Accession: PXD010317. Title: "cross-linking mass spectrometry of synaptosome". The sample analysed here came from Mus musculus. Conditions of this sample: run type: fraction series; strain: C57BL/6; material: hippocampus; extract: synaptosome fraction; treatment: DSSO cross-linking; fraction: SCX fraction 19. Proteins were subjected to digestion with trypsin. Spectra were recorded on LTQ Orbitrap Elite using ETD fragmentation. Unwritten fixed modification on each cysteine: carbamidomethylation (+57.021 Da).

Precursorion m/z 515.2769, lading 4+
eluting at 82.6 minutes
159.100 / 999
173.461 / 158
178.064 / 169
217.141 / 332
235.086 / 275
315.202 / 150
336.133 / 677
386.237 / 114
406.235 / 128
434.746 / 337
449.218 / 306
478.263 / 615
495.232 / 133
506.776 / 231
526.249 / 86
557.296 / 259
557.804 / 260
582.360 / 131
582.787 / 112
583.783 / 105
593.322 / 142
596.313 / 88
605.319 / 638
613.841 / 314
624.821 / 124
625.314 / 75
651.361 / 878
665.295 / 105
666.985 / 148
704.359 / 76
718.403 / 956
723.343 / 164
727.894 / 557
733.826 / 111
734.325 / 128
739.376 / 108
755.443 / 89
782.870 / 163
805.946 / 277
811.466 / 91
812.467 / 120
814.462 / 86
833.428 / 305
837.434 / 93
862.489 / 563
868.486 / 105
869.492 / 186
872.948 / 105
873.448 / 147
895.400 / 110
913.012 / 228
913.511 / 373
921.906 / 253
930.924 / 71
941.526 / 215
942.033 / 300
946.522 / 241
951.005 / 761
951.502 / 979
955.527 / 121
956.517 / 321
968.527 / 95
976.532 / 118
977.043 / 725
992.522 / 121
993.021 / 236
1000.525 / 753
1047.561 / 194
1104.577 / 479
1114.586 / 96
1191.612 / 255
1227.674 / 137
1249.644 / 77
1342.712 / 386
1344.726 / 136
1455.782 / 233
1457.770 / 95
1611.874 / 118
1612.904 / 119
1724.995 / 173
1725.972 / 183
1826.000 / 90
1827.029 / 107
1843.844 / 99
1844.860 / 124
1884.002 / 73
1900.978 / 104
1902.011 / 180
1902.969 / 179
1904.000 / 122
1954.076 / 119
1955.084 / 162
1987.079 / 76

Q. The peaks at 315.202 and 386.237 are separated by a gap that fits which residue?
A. The residue mass of alanine (A) is 71.037, which matches the gap of 71.035.

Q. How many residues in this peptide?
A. Residues: 20.

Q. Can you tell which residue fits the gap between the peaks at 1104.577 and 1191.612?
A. The match is serine (S): gap 87.035, residue mass 87.032.

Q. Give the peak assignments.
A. z1 = 159.10; c19++ isotope = 951.50; c6 = 718.40; c19++ = 951.01; c3 = 336.13; c5 = 605.32; z10++ = 478.26; z17++ = 862.49; z15++ = 727.89; c10 = 1104.58; z14+H = 1342.71; z18++ isotope = 913.51; z9++ = 434.75; z13++ = 613.84; c4 = 449.22; c7 = 833.43; z19++ isotope = 942.03; z16++ = 805.95; c2 = 235.09; z12++ = 557.30; c11 = 1191.61; c8 = 946.52; z15+H = 1455.78; z11++ = 506.78; z18++ = 913.01; z19++ = 941.53; c9 = 1047.56; z9+H = 869.49; c1 = 178.06; z2 = 315.20; c18++ isotope = 873.45; z13+H = 1227.67; z5 = 582.36; z8++ = 406.24; c12++ = 624.82; z10 = 955.53; z3 = 386.24; c15++ = 739.38; z9 = 868.49; c18++ = 872.95; c17++ = 837.43; z8 = 811.47; c11++ = 596.31

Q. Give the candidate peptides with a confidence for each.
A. CGTLRLDLTGSGGTAVPARR 99%

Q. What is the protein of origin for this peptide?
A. Heat shock 70 kDa protein 12A (Hspa12a, Q8K0U4), residues 621 to 640.

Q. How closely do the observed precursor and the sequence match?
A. By calculation the m/z is 515.2773, which means an error of -0.7 ppm.